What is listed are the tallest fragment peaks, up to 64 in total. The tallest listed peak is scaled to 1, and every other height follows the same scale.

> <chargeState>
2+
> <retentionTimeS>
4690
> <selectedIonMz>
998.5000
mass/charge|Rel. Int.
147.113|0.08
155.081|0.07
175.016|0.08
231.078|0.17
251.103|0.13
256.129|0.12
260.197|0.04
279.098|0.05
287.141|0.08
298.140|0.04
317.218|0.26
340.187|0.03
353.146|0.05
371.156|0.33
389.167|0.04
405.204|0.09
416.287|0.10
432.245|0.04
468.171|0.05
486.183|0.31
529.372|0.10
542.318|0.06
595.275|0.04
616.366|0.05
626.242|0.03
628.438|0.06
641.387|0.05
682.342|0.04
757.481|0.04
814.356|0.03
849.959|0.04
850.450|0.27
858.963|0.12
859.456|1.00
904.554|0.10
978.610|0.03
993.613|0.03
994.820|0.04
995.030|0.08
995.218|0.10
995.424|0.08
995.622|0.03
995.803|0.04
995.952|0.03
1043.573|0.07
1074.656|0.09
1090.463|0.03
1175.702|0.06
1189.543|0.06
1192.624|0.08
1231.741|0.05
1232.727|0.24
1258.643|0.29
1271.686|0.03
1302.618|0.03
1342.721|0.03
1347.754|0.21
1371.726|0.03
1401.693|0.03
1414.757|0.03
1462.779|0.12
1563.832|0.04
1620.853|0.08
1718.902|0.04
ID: DYPGTDN[Deamidated]GTGLFQ[Deamidated]VLVGLK (very high)
Chemical formula: C90H138N20O31
Calculated mass: 1994.9837 Da
Error: +0.9 ppm
Explained intensity: 62%
Bond coverage: 16 of 18
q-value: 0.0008
Protein: Phosphoribulokinase (prk, P37101)
Protein positions: 296-314
Fragment assignments: 147.113 = y1, 155.081 = int(PG), 251.103 = a2, 256.129 = int(PGT), 260.197 = y2, 279.098 = b2, 317.218 = y3, 371.156 = int(PGTD), 416.287 = y4, 486.183 = int(PGTDN[Deamidated]), 529.372 = y5, 628.438 = y6, 757.481 = y7, 850.450 = y17-H2O++, 859.456 = y17++, 904.554 = y8, 1074.656 = y10, 1175.702 = y11, 1232.727 = y12, 1347.754 = y13, 1462.779 = y14, 1563.832 = y15, 1620.853 = y16

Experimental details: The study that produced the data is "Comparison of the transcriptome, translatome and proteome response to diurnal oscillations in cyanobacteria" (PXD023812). Taxonomy: Synechocystis sp. PCC 6803 substr. GT-I. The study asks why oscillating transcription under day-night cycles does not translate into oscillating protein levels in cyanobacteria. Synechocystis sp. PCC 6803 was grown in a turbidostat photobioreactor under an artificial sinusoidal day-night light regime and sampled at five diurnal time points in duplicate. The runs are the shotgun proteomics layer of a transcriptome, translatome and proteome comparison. Experimental condition: strain: PCC 6803 substrain GT-I; material: cells; medium: BG-11; setting: turbidostat photobioreactor, artificial day-night light regime, 7% CO2. The protease here was trypsin. For these measurements the instrument was Q Exactive HF and fragmentation was done by HCD.